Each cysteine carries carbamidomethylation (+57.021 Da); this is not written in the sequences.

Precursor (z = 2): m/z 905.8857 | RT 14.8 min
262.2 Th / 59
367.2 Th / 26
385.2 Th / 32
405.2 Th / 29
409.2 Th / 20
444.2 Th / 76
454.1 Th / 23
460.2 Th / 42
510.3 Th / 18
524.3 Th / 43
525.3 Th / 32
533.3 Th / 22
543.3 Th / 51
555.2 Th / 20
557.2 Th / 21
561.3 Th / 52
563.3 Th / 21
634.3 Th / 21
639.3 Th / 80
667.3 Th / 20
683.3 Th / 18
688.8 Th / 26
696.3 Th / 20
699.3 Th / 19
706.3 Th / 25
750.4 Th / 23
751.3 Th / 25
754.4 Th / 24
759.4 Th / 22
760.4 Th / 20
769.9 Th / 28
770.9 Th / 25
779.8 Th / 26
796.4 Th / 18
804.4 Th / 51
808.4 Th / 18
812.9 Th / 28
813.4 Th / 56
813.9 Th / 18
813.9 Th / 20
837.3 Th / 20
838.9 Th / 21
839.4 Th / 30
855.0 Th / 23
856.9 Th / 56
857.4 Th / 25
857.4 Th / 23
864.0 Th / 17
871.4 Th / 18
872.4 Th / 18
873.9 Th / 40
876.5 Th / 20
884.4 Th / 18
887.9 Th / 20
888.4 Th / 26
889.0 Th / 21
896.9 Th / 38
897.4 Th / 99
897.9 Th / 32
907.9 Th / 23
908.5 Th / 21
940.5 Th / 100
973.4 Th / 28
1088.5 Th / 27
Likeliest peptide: VSSEGTYM(ox)TSLDDFDK [confident]
Modifications: oxidation on M8
Chemical formula: C76H115N17O32S
Residues the ladder does not order: V1-S2, S3-G5, Y7-M8, S10-L11, D15-K16
Identified fragments:
* 940.5 = y8
* 639.3 = y5
* 262.2 = y2
* 561.3 = b6
* 543.3 = b6-H2O
* 524.3 = y4
* 460.2 = b5
* 896.9 = p-H2O(2+)
* 385.2 = b4-H2O
* 839.4 = y7
* 812.9 = y14(2+)
* 706.3 = b7-H2O
* 533.3 = a6
* 409.2 = y3
* 696.3 = a7
* 871.4 = b8

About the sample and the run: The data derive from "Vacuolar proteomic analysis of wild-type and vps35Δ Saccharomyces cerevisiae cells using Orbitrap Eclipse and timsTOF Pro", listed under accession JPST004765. Sample: Saccharomyces cerevisiae. Experimental condition: strain: BY4741; material: isolated vacuoles; genotype: wild type; time: stationary phase. Protein cleavage by trypsin. Fragment tolerance: 0.5 m/z.